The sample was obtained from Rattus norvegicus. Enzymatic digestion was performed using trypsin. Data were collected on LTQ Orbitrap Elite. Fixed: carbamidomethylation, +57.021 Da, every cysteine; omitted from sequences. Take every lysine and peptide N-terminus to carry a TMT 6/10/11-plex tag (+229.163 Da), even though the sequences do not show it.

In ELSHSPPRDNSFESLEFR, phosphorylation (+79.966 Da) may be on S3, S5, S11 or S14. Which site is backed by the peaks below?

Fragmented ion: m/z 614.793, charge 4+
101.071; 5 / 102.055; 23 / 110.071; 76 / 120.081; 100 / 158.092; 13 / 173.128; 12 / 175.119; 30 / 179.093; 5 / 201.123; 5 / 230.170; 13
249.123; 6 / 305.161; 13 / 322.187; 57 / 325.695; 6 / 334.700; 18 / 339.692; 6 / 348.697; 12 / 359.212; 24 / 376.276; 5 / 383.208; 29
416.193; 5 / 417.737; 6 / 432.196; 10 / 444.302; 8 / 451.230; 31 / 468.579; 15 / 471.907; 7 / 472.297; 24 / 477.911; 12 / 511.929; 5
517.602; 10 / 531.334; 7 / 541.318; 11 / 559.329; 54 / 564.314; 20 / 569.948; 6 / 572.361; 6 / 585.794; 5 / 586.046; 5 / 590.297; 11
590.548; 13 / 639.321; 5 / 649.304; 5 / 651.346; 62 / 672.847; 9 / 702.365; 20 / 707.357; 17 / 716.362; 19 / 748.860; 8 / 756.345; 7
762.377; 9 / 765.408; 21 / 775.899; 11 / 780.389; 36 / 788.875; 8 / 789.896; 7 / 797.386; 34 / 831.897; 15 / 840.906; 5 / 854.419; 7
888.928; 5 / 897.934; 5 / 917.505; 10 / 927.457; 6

Evidence: b4++ at 348.697 and b3+ at 559.329. Fits S5. Does not fit S3. There is a fit between b5++ at 432.196, y12++ at 748.860 and y13++ at 797.386 and S5, and none between b5++ at 432.196, y12++ at 748.860 and y13++ at 797.386 and S11. Ion(s) y5+ at 651.346, y6+ at 780.389 and y13++ at 797.386: match for S5, no match for S14. The modification lies on S5, hence ELSHS(+79.97)PPRDNSFESLEFR.

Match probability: 0.98
Fragment assignments:
imm. E 102.06
imm. H 110.07
imm. F 120.08
y1-NH3+ 158.09
int(LS-CO) 173.13
y1+ 175.12
int(LS) 201.12
tag ion 230.17
y2-NH3+ 305.16
y2+ 322.19
b4-H2O++ 339.69
b4++ 348.70
b1+ 359.21
b5-H3PO4++ 383.21
b5++ 432.20
a2+ 444.30
y3+ 451.23
b2+ 472.30
a3+ 531.33
b3-H2O+ 541.32
b3+ 559.33
y4+ 564.31
precursor-H3PO4++++ 590.30
precursor-H3PO4++++ 13C 590.55
y5+ 651.35
b10-H3PO4++ 672.85
b11-H3PO4++ 716.36
y12++ 748.86
b11-H2O++ 756.35
y6-H2O+ 762.38
b5-H3PO4+ 765.41
y6+ 780.39
y13-NH3++ 788.88
b12-H3PO4++ 789.90
y13++ 797.39
y14-H3PO4++ 831.90
b13-H3PO4++ 854.42
b14-H3PO4++ 897.93
y7+ 927.46